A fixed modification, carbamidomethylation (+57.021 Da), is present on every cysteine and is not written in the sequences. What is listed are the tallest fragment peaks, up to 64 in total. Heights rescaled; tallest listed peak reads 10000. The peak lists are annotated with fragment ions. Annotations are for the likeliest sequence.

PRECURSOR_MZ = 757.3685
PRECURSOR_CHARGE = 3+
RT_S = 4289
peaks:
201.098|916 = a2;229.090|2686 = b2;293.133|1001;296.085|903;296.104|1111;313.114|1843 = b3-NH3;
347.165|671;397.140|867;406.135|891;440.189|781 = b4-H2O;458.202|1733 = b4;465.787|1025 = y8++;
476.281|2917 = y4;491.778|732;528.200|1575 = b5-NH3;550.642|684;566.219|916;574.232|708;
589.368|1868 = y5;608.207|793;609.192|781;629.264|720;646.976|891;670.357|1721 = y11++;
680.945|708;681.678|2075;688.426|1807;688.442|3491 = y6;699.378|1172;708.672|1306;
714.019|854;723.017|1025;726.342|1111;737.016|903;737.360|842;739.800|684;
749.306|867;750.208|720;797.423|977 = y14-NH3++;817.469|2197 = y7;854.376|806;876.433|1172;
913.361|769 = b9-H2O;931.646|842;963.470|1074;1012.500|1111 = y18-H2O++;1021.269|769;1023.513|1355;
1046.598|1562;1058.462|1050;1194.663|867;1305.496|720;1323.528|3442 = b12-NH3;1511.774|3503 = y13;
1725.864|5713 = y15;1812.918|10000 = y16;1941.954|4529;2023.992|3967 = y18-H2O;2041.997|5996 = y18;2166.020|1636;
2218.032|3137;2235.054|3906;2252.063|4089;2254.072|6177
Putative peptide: NNTQSDVN(deam)GFFDIEVISNKK
P(correct): 85%
PTMs: deamidation on N8
Chemical formula: C98H152N26O36
Intensity explained: 49%
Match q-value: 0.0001
Source protein: Outer membrane receptor proteins, mostly Fe transport (SAMN05444388_10399, A0A1M5KK44)
Residues: 48-67
Protein's organism: Flavobacterium johnsoniae
Observed mass: 2269.084 Da
Stretches of unproven order: T3-Q4, D6-V7, N8-G9, F10-D12, S17-K20

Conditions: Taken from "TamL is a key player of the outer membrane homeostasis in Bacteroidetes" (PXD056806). The sample was obtained from Flavobacterium johnsoniae. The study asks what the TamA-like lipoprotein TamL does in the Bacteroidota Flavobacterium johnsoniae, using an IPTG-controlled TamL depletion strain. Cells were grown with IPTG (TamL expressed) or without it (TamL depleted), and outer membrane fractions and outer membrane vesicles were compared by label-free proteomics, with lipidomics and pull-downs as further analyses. Conditions of this sample: medium: CYE medium. Cleavage enzyme: trypsin. Data were collected on timsTOF Pro.